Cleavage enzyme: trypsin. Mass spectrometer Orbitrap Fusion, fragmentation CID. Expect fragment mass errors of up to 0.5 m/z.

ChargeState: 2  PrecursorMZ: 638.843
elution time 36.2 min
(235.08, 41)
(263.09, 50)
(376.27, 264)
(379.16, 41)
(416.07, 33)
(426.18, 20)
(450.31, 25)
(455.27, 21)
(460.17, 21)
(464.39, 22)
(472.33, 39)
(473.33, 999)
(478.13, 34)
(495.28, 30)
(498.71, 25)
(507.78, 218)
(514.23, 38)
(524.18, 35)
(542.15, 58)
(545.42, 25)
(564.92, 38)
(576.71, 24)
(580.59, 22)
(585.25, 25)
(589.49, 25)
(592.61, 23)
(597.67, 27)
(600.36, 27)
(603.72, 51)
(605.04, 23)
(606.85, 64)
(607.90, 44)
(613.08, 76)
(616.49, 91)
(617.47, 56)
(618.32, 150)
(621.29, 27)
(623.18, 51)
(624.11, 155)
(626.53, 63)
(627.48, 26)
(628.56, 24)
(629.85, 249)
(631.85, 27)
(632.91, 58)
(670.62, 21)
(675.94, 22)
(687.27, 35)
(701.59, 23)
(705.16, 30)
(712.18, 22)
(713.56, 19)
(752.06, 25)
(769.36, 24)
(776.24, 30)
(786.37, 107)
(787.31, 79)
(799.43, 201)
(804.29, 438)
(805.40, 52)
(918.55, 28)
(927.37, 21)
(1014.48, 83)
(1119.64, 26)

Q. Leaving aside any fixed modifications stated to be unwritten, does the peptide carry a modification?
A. Yes. To be listed: a TMT 6/10/11-plex tag on K8.

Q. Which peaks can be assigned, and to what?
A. y1 376.27, y2 473.33, y4 799.43, y6 1014.48, y6^2 507.78, b2 263.09, b4 478.13, b6 804.29, y2-H2O 455.27, y3-H2O 618.32, b4-H2O 460.17, b5-H2O 623.18, b5-NH3 624.11, b6-H2O 786.37, a2 235.08, precursor-H2O^2 629.85, b6+i 805.40

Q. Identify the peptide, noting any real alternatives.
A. YVSQYYPK[TMT6plex]
Assignment confidence: 98%
Other possibilities: none